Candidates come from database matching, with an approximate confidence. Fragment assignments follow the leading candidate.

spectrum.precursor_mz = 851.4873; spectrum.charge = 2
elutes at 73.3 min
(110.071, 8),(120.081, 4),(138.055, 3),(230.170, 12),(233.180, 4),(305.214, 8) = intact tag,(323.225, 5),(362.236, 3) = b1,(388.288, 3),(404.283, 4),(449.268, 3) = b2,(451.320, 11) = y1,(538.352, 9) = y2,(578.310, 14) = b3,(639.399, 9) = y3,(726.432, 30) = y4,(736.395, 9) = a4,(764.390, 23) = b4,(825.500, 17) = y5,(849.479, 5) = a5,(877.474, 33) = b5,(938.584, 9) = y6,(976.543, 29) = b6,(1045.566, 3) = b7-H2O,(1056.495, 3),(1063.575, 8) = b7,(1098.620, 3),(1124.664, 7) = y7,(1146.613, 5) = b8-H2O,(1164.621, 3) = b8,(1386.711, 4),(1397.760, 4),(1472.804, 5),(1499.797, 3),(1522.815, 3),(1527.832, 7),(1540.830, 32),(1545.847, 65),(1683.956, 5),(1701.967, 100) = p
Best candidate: (+304.21)-GSEWLVSTSK(+304.21)
Estimated confidence: 0.99
Molecular formula: C64[13C]14H126N14[15N]4O23; Mass error: +0.4 ppm

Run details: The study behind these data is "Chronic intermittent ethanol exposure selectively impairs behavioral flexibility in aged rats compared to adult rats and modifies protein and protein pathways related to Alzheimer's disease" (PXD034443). The sample comes from Rattus norvegicus. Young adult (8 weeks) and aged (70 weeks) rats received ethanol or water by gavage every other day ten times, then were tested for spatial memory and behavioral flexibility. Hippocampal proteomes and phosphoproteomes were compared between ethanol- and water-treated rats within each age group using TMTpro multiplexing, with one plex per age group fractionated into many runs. Sample details: material: hippocampus; time: young adult (8 weeks old at start); tmt mix: ethanol gavage and water gavage rats; fraction: 9. Proteolysis: trypsin. The instrument used was Q Exactive HF.